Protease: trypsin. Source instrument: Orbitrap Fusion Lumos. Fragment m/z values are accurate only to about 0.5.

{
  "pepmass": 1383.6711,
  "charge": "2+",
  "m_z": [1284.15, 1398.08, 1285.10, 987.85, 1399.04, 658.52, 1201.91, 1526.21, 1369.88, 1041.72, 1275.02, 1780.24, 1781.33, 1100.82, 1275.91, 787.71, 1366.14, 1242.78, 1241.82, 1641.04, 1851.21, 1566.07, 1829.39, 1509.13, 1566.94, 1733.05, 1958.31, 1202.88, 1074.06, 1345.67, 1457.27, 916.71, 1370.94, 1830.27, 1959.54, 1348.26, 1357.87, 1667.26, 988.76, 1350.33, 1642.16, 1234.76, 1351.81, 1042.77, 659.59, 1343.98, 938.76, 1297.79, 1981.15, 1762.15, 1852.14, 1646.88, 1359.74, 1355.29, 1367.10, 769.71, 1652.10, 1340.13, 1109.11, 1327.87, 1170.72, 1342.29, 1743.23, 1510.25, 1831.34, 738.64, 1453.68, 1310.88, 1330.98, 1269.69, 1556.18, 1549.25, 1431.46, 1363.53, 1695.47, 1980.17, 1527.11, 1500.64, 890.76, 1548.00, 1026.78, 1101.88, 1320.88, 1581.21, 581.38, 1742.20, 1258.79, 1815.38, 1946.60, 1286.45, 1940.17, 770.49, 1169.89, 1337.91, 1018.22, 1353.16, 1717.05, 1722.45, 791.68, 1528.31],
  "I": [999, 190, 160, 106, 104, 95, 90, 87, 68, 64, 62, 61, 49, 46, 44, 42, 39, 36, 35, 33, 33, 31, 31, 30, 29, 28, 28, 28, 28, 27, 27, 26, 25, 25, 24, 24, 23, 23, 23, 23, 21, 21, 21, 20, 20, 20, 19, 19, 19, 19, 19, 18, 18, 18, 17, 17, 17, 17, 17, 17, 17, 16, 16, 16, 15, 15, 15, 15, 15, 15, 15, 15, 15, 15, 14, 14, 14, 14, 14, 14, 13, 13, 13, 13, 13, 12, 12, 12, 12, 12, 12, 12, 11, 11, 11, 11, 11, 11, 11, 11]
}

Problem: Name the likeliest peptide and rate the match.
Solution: AEPPSVVEESTDQPVTLAEEPASIDR
Posterior probability: 99%

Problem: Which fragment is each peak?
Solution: [(658.52, "y6"), (659.59, "y6 isotope"), (787.71, "y7"), (916.71, "y8"), (987.85, "y9"), (988.76, "y9 isotope"), (1100.82, "y10"), (1101.88, "y10 isotope"), (1201.91, "y11"), (1202.88, "y11 isotope"), (1241.82, "b12"), (1351.81, "b13-H2O"), (1369.88, "b13"), (1370.94, "b13 isotope"), (1398.08, "y13"), (1399.04, "y13 isotope"), (1509.13, "y14-NH3"), (1510.25, "y14-NH3 isotope"), (1526.21, "y14"), (1527.11, "y14 isotope"), (1566.07, "b15"), (1566.94, "b15 isotope"), (1641.04, "y15"), (1642.16, "y15 isotope"), (1667.26, "b16"), (1780.24, "b17"), (1781.33, "b17 isotope"), (1851.21, "b18"), (1852.14, "b18 isotope"), (1958.31, "y18")]

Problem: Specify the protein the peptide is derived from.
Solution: Uncharacterized protein (SELMODRAFT_443333, D8S0I6), residues 739 to 764.